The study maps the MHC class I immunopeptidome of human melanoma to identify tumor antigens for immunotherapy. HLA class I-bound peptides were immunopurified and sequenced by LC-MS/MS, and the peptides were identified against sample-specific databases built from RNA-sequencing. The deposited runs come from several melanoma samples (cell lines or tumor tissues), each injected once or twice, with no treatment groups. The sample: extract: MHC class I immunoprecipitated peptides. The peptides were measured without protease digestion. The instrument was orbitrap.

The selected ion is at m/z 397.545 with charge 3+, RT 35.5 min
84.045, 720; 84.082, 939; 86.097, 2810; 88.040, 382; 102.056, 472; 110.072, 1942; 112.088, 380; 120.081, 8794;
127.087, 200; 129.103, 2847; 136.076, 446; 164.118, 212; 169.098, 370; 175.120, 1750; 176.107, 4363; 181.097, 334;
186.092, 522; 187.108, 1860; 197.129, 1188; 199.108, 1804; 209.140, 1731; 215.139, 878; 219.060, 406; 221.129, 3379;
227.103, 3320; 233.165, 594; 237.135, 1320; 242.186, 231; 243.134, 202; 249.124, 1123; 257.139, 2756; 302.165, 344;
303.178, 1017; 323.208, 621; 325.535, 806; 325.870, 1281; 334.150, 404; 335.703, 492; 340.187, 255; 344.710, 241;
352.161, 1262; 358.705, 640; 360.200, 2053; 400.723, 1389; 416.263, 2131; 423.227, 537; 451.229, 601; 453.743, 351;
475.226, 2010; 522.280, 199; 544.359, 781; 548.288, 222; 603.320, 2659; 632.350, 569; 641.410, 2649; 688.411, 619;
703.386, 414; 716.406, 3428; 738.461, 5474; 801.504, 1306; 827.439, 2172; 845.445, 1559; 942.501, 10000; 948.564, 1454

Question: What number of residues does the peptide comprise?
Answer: Peptide length = 10 residues.

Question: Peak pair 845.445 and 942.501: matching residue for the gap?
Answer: The interval measures 97.056 and matches proline (P), residue mass 97.053.

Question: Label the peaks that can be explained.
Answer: 84.05 imm. E-H2O, 84.08 imm. K-NH3, 86.10 imm. L/I, 88.04 imm. D, 102.06 imm. E, 112.09 imm. R-NH3, 120.08 imm. F, 175.12 y1, 181.10 internal TP-H2O, 199.11 internal TP, 215.14 internal EI-CO, 221.13 a2, 227.10 internal PE, 242.19 internal IK, 243.13 internal EI, 249.12 b2, 302.17 y5 2+, 303.18 y2, 340.19 internal PEI, 358.71 b6 2+, 360.20 y3, 423.23 y7 2+, 475.23 b4, 522.28 y9 2+, 603.32 y5, 716.41 b6, 827.44 y7-H2O, 845.45 y7, 942.50 y8

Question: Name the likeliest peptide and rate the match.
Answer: FTPEIKDGQR, high

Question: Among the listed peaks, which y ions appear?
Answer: y1, y2, y3, y5, y7, y8 and y9.

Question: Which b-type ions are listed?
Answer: b2, b4 and b6.

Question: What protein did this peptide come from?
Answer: Proline-rich protein 12 (PRR12, Q9ULL5), residues 1614 to 1623.

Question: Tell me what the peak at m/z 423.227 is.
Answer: The peak at m/z 423.227 is y7 2+: the last 7 residues (EIKDGQR), charge 2+.